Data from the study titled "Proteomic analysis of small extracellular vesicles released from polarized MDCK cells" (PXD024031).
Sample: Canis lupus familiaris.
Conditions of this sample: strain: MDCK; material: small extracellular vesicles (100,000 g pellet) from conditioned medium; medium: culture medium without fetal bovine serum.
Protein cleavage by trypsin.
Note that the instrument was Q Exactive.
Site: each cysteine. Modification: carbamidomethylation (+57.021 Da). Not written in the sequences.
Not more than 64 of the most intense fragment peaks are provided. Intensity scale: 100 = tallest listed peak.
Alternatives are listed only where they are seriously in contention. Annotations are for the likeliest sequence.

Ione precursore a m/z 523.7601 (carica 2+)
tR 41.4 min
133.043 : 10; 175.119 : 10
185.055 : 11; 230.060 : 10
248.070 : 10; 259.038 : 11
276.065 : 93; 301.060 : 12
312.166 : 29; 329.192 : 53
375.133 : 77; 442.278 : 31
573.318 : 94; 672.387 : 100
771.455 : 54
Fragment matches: 175.119: y1 +R, 329.192: y3 +PG, 442.278: y4 +L, 573.318: y5 +M, 672.387: y6 +V, 771.455: y7 +V, 276.065: b2 +CD, 375.133: b3 +V, 312.166: y3-NH3, 133.043: a1, 248.070: a2
Peptide call: CDVVMLPGR - secure
Theoretical neutral mass: 1045.5049 Da
Intensity explained: 93%
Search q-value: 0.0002
Neutral mass: 1045.506 Da